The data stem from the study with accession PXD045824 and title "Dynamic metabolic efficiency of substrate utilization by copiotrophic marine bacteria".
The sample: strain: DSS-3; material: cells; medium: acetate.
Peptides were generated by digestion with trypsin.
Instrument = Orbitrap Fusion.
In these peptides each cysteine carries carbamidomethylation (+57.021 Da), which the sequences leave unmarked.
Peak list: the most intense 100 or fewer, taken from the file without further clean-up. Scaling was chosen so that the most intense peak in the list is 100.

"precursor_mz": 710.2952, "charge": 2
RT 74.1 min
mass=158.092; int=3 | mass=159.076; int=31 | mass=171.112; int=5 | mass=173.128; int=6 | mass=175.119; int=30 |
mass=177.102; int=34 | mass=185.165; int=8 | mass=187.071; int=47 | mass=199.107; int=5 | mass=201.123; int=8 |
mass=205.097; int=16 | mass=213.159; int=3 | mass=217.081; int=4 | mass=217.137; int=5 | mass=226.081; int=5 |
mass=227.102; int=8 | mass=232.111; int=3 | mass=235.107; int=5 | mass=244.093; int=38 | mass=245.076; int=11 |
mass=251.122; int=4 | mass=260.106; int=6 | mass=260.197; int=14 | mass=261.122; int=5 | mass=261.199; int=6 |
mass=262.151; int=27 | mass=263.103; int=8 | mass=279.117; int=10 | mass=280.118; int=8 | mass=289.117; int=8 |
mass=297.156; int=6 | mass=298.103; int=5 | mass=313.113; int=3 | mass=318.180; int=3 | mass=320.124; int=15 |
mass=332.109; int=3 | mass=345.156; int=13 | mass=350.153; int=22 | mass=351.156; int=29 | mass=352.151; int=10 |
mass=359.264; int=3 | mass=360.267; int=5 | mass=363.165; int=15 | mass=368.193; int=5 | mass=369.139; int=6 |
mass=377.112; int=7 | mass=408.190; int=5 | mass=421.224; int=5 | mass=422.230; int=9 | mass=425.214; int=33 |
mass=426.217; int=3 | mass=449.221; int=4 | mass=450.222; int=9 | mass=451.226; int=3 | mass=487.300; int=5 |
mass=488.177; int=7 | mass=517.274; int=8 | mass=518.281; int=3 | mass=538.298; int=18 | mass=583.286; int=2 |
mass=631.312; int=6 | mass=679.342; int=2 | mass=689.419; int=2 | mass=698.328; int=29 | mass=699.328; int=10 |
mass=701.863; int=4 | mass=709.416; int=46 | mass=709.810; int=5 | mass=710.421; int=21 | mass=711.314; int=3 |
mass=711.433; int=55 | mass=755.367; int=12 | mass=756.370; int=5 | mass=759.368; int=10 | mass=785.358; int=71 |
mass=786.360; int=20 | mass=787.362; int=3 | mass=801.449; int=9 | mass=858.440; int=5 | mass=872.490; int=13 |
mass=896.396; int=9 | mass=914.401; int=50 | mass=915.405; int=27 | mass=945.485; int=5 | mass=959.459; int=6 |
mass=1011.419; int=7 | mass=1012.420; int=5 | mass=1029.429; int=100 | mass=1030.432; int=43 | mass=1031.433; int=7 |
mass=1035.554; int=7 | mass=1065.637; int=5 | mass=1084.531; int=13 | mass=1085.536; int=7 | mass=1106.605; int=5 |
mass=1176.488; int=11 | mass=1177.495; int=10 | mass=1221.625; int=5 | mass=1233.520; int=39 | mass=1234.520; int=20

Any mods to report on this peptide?
The answer is no.

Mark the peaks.
175.119 → y1+
262.151 → y2+
425.214 → y3+
538.298 → y4+
698.328 → y5+
785.358 → y6+
914.401 → y7+
1029.429 → y8+
1176.488 → y9+
1233.520 → y10+
187.071 → b2+
244.093 → b3+
158.092 → y1-NH3+
408.190 → y3-NH3+
896.396 → y7-H2O+
1011.419 → y8-H2O+
226.081 → b3-H2O+
488.177 → b5-H2O+
159.076 → a2+
177.102 → int. GF-CO
205.097 → int. GF
217.081 → int. ES
235.107 → int. FD-CO
245.076 → int. DE
263.103 → int. FD
320.124 → int. GFD
332.109 → int. DES
377.112 → int. ESC
426.217 → y3+ M+1
699.328 → y5+ M+1
786.360 → y6+ M+1
787.362 → y6+ M+2
915.405 → y7+ M+1
1012.420 → y8-H2O+ M+1
1030.432 → y8+ M+1
1031.433 → y8+ M+2
1177.495 → y9+ M+1
1234.520 → y10+ M+1

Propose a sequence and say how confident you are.
GEGFDESCLYSR (firm)

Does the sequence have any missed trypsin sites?
None were missed.

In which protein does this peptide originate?
Precorrin-4 C11-methyltransferase (cobM, Q5LPH7, Ruegeria pomeroyi), residues 230 to 241.

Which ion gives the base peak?
m/z 1029.429 is assigned as y8+, that is, the last 8 residues (DESCLYSR), charge 1+.

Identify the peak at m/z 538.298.
m/z 538.298 is y4+: the last 4 residues (LYSR), charge 1+.